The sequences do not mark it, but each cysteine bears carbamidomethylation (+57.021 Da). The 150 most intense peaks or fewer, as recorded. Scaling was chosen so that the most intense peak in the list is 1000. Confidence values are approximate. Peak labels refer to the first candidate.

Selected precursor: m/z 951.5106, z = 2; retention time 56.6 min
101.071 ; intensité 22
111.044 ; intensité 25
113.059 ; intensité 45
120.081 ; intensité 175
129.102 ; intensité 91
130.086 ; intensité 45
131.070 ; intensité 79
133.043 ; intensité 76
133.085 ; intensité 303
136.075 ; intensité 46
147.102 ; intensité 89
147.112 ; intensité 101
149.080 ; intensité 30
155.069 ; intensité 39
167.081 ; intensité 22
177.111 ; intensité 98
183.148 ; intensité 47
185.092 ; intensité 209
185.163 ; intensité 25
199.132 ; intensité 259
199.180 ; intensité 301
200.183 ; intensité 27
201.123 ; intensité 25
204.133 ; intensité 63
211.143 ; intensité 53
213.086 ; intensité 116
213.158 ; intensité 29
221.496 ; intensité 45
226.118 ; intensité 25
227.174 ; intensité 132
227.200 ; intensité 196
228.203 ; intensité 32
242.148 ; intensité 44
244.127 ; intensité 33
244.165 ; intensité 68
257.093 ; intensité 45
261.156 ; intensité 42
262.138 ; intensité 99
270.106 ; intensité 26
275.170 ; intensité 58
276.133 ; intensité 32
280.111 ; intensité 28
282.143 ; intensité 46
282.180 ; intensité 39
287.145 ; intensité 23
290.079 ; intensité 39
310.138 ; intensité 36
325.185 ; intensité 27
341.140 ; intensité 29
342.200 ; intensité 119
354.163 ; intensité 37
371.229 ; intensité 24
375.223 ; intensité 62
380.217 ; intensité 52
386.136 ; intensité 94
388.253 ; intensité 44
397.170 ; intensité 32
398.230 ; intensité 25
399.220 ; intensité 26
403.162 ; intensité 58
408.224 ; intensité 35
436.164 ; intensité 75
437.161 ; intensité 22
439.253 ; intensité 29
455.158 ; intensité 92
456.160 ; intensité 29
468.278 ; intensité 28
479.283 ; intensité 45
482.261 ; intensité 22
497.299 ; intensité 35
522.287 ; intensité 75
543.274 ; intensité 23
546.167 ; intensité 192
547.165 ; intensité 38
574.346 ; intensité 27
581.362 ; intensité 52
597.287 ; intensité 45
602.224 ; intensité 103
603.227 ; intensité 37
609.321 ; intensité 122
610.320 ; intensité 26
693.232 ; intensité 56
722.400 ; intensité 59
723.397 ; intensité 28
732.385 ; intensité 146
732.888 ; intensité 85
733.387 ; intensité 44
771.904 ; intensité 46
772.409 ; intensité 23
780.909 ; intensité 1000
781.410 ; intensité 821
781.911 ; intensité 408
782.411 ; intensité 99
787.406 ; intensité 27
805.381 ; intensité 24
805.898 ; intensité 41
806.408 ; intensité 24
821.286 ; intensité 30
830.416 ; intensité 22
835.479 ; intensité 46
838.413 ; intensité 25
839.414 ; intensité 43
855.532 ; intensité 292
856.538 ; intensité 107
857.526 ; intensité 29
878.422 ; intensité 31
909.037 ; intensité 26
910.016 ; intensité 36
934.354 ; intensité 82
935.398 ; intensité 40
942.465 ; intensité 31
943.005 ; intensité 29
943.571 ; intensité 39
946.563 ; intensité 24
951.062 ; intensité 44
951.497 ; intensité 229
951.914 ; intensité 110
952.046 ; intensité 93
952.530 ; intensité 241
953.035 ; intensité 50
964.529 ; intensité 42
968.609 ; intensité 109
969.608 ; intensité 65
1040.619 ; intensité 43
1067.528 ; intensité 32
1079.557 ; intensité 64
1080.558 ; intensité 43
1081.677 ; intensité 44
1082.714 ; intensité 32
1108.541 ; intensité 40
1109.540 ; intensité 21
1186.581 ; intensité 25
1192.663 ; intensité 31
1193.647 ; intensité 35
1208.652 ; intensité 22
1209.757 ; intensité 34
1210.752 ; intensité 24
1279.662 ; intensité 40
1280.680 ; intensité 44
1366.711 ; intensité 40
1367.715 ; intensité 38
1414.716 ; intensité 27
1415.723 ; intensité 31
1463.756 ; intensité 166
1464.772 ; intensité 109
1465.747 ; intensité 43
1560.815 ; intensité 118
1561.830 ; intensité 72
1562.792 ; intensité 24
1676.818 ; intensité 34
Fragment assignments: 147.112 y1 +K | 262.138 y2 +D | 375.223 y3 +L | 522.287 y4 +F | 609.321 y5 +S | 722.400 y6 +L | 835.479 y7 +L | 964.529 y8 +E | 1079.557 y9 +D | 1279.662 y11 +SL | 1366.711 y12 +S | 1463.756 y13 +P | 732.385 y13 2+ | 1560.815 y14 +P | 780.909 y14 2+ | 838.413 y15 2+ +D | 227.174 b2 +LI | 342.200 b3 +D | 439.253 b4 +P | 1067.528 b10 | 129.102 y1-H2O | 130.086 y1-NH3 | 244.127 y2-H2O | 771.904 y14-H2O 2+ | 199.180 a2 | 943.005 precursor-NH3 2+ | 282.143 internal PPS | 310.138 internal DPP | 397.170 internal DPPS | 482.261 internal PPSSL | 597.287 internal PPSSLD | 120.081 imm. F | 200.183 a2 13C | 610.320 y5 13C | 723.397 y6 13C | 732.888 y13 2+ 13C | 733.387 y13 2+ 13C2 | 772.409 y14-H2O 2+ 13C | 781.410 y14 2+ 13C | 781.911 y14 2+ 13C2 | 782.411 y14 2+ 13C3 | 1080.558 y9 13C | 1367.715 y12 13C | 1561.830 y14 13C
ID: LIDPPSSLDELLSFLDK (0.99)
Chemical formula: C87H140N18O29
Theoretical neutral mass: 1901.0034 Da
Intensity explained: 45%
Cleavages seen: 14 of 16
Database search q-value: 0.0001
Measured neutral mass: 1901.007 Da
Order taken from the database: S7-L8

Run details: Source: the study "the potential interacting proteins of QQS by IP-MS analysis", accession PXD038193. Sample from Arabidopsis thaliana. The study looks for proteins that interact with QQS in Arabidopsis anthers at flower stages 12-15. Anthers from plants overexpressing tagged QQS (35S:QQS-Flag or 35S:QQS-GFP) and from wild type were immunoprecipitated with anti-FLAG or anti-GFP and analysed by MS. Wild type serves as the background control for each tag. Conditions of this sample: material: anthers; time: flower stage 12-15; genotype: QQS overexpression (35S:QQS-Flag); extract: anti-FLAG immunoprecipitation. Peptides were produced with trypsin as the protease. The instrument was LTQ, and the fragmentation method was HCD.